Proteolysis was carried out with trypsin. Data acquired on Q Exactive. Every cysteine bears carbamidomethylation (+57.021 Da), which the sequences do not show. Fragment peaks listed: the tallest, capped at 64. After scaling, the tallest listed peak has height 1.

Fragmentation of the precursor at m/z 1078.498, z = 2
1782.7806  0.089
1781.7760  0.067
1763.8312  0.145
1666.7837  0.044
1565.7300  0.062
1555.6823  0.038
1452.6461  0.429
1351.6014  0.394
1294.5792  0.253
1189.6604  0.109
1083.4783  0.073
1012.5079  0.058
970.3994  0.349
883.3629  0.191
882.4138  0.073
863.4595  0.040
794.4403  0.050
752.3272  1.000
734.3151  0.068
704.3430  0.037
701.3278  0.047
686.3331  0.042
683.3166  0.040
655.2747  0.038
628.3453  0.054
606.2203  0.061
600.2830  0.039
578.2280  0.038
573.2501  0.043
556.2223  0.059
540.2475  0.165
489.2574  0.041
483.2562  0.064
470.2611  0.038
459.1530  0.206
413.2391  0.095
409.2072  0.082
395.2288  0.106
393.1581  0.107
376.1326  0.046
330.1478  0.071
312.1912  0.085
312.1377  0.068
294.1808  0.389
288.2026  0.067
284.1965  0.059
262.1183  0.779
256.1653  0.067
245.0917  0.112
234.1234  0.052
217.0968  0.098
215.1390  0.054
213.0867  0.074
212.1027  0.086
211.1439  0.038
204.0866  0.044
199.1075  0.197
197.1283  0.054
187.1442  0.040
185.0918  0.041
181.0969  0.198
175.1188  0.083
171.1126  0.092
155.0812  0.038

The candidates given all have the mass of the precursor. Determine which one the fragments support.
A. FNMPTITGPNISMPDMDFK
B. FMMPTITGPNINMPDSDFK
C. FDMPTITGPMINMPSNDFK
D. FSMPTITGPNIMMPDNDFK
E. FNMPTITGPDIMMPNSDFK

A; FNMPTITGPNISMPDMDFK. b and y ion matches: 18 for A, 2 for B, 2 for C, 2 for D and 12 for E.

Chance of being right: 0.99
Peak annotations: GP internal 155.0812, PT-CO internal 171.1126, PT-H2O internal 181.0969, PD-CO internal 185.0918, TI-CO internal 187.1442, TI-H2O internal 197.1283, PT internal 199.1075, PN internal 212.1027, PD internal 213.0867, TI internal 215.1390, a2 234.1234, b2-NH3 245.0917, b2 262.1183, y2 294.1808, MPT-H2O internal 312.1377, PTI internal 312.1912, MPT internal 330.1478, b3-NH3 376.1326, b3 393.1581, y3 409.2072, PTIT internal 413.2391, PDMD internal 459.1530, PTITG internal 470.2611, y4 540.2475, b5-H2O 573.2501, PDMDF internal 606.2203, y5 655.2747, b6-H2O 686.3331, b6 704.3430, y6-H2O 734.3151, y6 752.3272, y16^2 882.4138, y7 883.3629, y8 970.3994, y9 1083.4783, y11 1294.5792, y12 1351.6014, y13 1452.6461, y14 1565.7300, y15 1666.7837, y16 1763.8312